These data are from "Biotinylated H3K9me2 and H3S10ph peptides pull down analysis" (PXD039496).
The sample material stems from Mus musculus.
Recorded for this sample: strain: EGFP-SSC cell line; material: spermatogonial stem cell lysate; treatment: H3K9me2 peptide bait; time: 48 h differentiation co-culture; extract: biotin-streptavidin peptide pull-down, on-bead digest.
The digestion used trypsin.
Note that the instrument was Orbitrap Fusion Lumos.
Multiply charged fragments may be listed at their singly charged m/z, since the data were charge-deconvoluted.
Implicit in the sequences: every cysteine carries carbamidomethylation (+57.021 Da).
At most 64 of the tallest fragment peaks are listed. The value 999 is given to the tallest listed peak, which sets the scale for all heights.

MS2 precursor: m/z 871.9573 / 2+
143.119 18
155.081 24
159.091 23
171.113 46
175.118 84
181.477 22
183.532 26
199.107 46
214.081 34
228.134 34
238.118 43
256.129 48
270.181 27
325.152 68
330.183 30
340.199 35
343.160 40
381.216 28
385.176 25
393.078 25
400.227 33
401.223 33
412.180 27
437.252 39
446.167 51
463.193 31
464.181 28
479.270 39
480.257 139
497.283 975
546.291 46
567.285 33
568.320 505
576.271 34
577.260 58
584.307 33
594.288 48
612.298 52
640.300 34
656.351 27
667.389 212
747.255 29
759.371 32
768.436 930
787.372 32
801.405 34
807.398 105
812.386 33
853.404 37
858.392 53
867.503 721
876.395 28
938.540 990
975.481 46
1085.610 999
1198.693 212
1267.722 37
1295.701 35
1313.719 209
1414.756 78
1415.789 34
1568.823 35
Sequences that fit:
- SSGPTS[Formyl]LFAVTVAPPGAR [fairly high, 90%]
Formula: C77H123N21O25
Intensity explained: 83%
Taxon: Mus musculus
Order not fixed by the main ion series: S1-P4, P15-A17
Assigned peaks:
m/z 1085.610: y(11)
m/z 938.540: y(10)
m/z 497.283: y(5)
m/z 768.436: y(8)
m/z 867.503: y(9)
m/z 568.320: y(6)
m/z 1198.693: y(12)
m/z 667.389: y(7)
m/z 1313.719: y(13)
m/z 480.257: y(5)-NH3
m/z 175.118: y(1)
m/z 1414.756: y(14)
m/z 858.392: b(9)-H2O
m/z 256.129: internal-GPT
m/z 199.107: internal-PT
m/z 171.113: internal-AV
m/z 975.481: b(10)
m/z 238.118: internal-GPT-H2O
m/z 343.160: internal-SGPT
m/z 1295.701: y(13)-H2O
m/z 214.081: b(3)-H2O
m/z 640.300: b(7)-H2O
m/z 400.227: y(4)
m/z 412.180: b(5)-H2O
m/z 155.081: internal-GP
m/z 143.119: internal-AV-CO